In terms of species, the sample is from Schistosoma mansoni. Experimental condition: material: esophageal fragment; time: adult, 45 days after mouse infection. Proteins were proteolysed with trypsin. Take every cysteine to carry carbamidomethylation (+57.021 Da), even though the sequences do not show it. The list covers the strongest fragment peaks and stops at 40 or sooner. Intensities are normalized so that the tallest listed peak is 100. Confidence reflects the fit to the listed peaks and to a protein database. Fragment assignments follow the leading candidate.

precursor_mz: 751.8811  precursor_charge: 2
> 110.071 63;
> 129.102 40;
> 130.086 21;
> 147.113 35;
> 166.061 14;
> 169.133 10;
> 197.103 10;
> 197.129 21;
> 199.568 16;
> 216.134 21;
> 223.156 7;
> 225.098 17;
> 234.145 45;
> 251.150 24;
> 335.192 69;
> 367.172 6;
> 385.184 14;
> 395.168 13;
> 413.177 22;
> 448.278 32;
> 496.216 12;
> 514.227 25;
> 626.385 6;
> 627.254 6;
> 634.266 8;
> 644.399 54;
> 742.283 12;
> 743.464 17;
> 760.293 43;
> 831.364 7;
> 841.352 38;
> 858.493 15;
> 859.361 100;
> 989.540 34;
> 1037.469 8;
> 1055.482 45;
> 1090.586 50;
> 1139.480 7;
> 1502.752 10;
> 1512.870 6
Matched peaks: 147.11 y1, 234.15 y2, 335.19 y3, 448.28 y4, 644.40 y6, 743.46 y7, 858.49 y8, 989.54 y9, 1090.59 y10, 413.18 b4, 514.23 b5, 760.29 b7, 859.36 b8, 1055.48 b10, 129.10 y1-H2O, 130.09 y1-NH3, 216.13 y2-H2O, 626.39 y6-H2O, 395.17 b4-H2O, 496.22 b5-H2O, 627.25 b6-H2O, 742.28 b7-H2O, 841.35 b8-H2O, 1037.47 b10-H2O, 385.18 a4, 831.36 a8, 1502.75 p, 169.13 VP-CO internal, 197.10 SH-CO internal, 197.13 VP internal, 225.10 SH internal, 110.07 H immonium
Assignment: TSSHTMDVPVITSK
Match probability: 0.99
Modified residues: none; Formula: C63H107N17O23S; Error: +2.0 ppm; Matched intensity: 91%; Bonds covered: 9 of 13; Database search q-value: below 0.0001; Protein match: Eukaryotic translation initiation factor 5A (G4VDD2); Order not shown by the fragments: T1-H4, P9-V10